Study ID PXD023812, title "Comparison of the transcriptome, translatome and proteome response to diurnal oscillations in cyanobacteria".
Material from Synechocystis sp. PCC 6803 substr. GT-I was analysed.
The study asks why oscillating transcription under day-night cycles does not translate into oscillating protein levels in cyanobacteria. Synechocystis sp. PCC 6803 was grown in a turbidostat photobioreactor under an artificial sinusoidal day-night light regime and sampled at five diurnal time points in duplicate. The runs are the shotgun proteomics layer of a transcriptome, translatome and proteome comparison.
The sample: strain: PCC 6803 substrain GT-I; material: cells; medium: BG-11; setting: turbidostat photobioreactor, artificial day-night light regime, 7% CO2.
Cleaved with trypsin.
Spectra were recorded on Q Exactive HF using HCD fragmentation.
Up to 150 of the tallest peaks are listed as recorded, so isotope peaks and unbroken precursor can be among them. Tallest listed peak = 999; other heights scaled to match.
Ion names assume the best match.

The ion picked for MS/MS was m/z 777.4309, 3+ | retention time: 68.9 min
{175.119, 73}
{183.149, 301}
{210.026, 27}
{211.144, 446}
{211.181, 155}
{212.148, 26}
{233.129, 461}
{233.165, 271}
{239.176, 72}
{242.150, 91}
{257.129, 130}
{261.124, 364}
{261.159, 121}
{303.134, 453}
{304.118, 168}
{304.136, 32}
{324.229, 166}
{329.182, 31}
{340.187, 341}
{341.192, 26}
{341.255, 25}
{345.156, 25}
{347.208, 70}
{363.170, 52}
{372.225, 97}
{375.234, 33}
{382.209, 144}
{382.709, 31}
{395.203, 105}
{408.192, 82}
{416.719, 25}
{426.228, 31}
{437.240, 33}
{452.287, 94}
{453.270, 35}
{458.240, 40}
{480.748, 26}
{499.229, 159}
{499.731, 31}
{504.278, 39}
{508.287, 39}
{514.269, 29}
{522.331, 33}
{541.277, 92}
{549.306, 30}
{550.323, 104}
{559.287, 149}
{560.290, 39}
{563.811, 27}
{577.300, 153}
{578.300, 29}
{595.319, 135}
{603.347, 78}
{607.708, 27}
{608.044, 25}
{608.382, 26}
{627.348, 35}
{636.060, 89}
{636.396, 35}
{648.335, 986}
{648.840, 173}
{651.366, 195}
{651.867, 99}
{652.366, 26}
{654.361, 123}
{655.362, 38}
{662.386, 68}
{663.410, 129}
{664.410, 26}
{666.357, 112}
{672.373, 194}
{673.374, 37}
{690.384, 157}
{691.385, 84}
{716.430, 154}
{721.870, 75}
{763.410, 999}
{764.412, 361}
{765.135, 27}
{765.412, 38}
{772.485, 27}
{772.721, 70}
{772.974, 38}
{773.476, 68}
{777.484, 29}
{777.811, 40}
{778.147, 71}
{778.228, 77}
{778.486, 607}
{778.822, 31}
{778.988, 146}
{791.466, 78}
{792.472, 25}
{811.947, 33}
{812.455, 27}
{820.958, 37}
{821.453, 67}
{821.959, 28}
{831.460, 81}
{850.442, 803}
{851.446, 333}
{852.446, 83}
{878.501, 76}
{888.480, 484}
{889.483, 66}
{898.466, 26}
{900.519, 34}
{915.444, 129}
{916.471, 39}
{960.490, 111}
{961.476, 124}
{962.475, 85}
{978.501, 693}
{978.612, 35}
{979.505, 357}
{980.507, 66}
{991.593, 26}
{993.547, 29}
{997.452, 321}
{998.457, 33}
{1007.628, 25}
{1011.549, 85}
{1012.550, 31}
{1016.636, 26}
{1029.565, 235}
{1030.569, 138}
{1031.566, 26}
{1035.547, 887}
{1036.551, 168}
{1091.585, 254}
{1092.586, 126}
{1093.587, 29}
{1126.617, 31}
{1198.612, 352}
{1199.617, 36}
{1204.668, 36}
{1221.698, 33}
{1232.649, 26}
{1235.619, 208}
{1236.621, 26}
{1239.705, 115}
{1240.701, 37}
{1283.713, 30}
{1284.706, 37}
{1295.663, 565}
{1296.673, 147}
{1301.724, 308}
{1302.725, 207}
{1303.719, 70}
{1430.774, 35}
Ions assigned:
y1 +R: 175.12
y3 +GY: 395.20
y4 +L: 508.29
y5 +S: 595.32
y6 +A: 666.36
y7 +P: 763.41
y7++: 382.21
y8 +S: 850.44
y9 +Q: 978.50
y10 +L: 1091.59
y11 +L: 1204.67
y12 +P: 1301.72
y12++: 651.37
y13 +E: 1430.77
y15++ +PL: 820.96
b6: 577.30
b7 +L: 690.38
b9 +PL: 900.52
b10 +E: 1029.57
b11 +P: 1126.62
b12 +L: 1239.71
y8-H2O++: 416.72
y9-H2O: 960.49
y9-NH3: 961.48
y9-H2O++: 480.75
y12-H2O: 1283.71
y12-NH3: 1284.71
y15-H2O++: 811.95
b5-H2O: 458.24
b6-H2O: 559.29
b7-H2O: 672.37
b10-H2O: 1011.55
b12-H2O: 1221.70
a6: 549.31
a7: 662.39
internal-LP-CO: 183.15
internal-LP: 211.14
internal-LQ: 242.15
internal-LPL: 324.23
internal-LQS: 329.18
internal-PLE: 340.19
internal-PLEP: 437.24
internal-PLLQ: 452.29
internal-LPLE: 453.27
internal-PLEPL: 550.32
internal-PLEPLL: 663.41
internal-LP 13C: 212.15
internal-PLE 13C: 341.19
y7++ 13C: 382.71
b6-H2O 13C: 560.29
b6 13C: 578.30
y12++ 13C: 651.87
y12++ 13C2: 652.37
internal-PLEPLL 13C: 664.41
b7-H2O 13C: 673.37
b7 13C: 691.39
y7 13C: 764.41
y7 13C2: 765.41
y15-H2O++ 13C: 812.46
y15++ 13C: 821.45
y15++ 13C2: 821.96
y8 13C: 851.45
y8 13C2: 852.45
y9-NH3 13C: 962.48
y9 13C: 979.51
y9 13C2: 980.51
b10-H2O 13C: 1012.55
b10 13C: 1030.57
b10 13C2: 1031.57
y10 13C: 1092.59
y10 13C2: 1093.59
b12 13C: 1240.70
y12 13C: 1302.73
y12 13C2: 1303.72
Assignment: IGGFTTLPLEPLLQSPASLGYR (prob. 99%)
Modified residues: none; Molecular formula: C108H172N26O31; Source protein: Uncharacterized RNA methyltransferase sll1967 (sll1967, P73374); Residues: 117-138; Organism: Synechocystis sp.; Neutral mass: 2329.271 Da; Stretches of unproven order: I1-T6, P8-L9, G20-Y21